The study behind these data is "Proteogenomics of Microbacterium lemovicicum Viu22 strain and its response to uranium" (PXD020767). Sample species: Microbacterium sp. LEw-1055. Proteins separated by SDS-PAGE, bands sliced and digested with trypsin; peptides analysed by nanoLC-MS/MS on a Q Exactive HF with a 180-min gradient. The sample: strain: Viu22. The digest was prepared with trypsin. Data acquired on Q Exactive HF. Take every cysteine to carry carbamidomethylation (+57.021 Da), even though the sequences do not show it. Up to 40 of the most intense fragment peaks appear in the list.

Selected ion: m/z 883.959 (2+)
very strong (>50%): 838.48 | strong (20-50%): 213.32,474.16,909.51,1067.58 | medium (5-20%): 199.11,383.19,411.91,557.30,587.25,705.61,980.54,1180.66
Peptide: LPTCDLSAAPPVGALER
Conf.: 90%
Formula: C76H127N21O25S
Calculated mass: 1765.9033 Da
Bond coverage: 5 of 16
Observed mass: 1765.903 Da
Annotation: 199.11 [internal-PT]; 474.16 [internal-PTCD]; 587.25 [b5]; 838.48 [y8]; 909.51 [y9]; 980.54 [y10]; 1067.58 [y11]; 1180.66 [y12]